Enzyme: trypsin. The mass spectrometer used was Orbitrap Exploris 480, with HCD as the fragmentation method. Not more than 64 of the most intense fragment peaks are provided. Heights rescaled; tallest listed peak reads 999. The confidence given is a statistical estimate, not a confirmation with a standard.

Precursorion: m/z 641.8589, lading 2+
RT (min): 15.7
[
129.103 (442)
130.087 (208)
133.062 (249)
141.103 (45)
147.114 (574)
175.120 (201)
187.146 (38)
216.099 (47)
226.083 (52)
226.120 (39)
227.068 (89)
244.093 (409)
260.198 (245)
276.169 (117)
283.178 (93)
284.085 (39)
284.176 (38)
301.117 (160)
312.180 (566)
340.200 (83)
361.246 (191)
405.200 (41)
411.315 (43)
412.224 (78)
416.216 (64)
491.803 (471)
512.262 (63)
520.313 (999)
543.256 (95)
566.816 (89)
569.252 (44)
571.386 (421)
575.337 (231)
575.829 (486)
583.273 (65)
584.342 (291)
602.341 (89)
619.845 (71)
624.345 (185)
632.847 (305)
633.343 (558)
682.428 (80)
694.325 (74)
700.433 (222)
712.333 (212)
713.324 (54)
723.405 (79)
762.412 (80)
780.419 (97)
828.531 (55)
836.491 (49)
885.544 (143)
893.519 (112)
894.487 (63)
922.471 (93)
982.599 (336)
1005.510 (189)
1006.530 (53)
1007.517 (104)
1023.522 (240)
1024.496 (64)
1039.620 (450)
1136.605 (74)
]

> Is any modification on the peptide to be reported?
Nope.

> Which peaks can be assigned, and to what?
y1-H2O at 129.103; y1-NH3 at 130.087; y1 at 147.114; a2 at 216.099; b2-H2O at 226.083; b2-NH3 at 227.068; b2 at 244.093; y2 at 260.198; internal PGK at 283.178; b3-NH3 at 284.085; b3 at 301.117; internal GPGK at 340.200; y3 at 361.246; b8++ at 405.200; internal PGKE at 412.224; y9++ at 491.803; b10++ at 512.262; y10++ at 520.313; y5 at 571.386; y11-H2O++ at 575.337; y11-NH3++ at 575.829; y11++ at 584.342; prec-H2O++ at 632.847; prec-NH3++ at 633.343; y6-H2O at 682.428; b7-H2O at 694.325; y6 at 700.433; b7 at 712.333; y7 at 828.531; y8 at 885.544; b9 at 922.471; y9 at 982.599; b10-H2O at 1005.510; b10 at 1023.522; y10 at 1039.620; b11 at 1136.605

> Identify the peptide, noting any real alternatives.
DQGPGKEPLTIK
ID confidence: 0.99

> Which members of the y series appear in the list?
y1, y2, y3, y5, y6, y7, y8, y9, y10 and y11.

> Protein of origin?
Type I-E CRISPR-associated protein Cse1/CasA (casA, A0A4P6HI22, Solidesulfovibrio carbinolicus), residues 320 to 331.

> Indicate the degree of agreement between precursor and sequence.
Theory gives m/z 641.8537; the error is then +8.1 ppm.